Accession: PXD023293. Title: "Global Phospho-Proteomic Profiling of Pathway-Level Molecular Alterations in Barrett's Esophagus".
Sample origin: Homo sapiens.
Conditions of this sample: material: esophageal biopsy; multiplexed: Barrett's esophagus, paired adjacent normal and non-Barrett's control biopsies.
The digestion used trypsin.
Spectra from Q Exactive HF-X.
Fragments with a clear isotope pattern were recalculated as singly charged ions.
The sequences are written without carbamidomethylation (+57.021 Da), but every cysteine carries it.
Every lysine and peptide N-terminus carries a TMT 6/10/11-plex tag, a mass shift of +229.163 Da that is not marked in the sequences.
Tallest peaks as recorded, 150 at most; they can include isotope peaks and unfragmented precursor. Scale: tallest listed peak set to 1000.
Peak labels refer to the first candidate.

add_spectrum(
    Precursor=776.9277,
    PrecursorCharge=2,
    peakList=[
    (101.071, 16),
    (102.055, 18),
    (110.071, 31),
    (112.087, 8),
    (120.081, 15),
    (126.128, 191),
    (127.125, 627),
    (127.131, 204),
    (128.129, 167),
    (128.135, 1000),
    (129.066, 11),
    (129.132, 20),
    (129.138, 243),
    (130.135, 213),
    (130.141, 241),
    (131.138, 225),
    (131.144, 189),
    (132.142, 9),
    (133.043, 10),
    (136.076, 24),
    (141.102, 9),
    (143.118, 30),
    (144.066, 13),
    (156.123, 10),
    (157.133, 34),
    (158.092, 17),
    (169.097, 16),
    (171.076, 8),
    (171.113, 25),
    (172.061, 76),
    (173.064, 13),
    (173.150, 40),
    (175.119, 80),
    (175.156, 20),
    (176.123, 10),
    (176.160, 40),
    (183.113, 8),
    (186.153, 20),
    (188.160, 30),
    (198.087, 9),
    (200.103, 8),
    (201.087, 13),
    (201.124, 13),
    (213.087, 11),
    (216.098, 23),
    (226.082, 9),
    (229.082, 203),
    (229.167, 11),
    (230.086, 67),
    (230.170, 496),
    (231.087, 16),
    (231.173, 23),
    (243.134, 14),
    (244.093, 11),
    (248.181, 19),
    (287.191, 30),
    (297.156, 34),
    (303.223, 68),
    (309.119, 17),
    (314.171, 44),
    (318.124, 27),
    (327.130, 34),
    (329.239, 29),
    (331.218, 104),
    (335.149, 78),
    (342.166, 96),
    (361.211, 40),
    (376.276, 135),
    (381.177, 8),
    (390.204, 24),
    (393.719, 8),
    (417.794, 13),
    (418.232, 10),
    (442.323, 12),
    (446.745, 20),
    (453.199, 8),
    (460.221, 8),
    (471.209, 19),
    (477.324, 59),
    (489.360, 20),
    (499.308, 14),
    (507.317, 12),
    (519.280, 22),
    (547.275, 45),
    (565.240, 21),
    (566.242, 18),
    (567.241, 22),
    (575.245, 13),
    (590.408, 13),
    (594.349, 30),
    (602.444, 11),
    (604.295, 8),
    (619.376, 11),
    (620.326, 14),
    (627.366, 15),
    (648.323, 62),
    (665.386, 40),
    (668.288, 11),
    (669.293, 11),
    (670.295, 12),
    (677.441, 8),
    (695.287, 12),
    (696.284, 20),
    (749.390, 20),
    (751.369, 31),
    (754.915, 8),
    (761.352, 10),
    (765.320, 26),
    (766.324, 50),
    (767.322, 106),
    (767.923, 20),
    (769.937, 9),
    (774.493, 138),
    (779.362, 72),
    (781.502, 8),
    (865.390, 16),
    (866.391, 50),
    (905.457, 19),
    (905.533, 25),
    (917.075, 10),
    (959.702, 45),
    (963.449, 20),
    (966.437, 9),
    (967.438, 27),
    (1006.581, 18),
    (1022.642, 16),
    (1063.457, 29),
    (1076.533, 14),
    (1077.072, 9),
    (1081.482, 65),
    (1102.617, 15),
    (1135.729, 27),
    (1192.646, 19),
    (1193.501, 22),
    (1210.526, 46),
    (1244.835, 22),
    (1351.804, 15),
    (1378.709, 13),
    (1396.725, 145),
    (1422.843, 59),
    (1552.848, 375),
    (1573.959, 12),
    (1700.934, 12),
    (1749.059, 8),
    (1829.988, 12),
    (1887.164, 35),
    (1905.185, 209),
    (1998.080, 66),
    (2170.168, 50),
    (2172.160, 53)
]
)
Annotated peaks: 128.135 reporter, 127.125 reporter, 230.170 cleaved tag, 1552.848 p, 129.138 reporter, 130.141 reporter, 131.138 reporter, 130.135 reporter, 127.131 reporter, 126.128 reporter, 131.144 reporter, 128.129 reporter, 774.493 y5, 376.276 y1, 779.362 b5, 648.323 b4, 477.324 y2, 547.275 b3, 361.211 b1, 751.369 a5, 905.533 y6, 231.173 cleaved tag 13C, 519.280 a3, 963.449 b7, 129.132 reporter, 767.923 p-H2O 2+, 1192.646 y9, 1006.581 y7, 102.055 imm(E), 620.326 a4, 1076.533 b8, 590.408 y3, 418.232 b2, 761.352 b5-H2O, 132.142 reporter 13C, 677.441 y4
Assignment: MGETMPSITK (confidence 0.99)
Precursor error: +0.1 ppm | Explained intensity: 60% | Backbone bonds with an ion: 9 of 9 | Protein match: Methylmalonate-semialdehyde/malonate-semialdehyde dehydrogenase [acylating], mitochondrial (ALDH6A1, Q02252) | Position in protein: 156-165 | Neutral mass: 1551.841 Da | Cleavage: one end was not made by the enzyme | Order taken from the database: none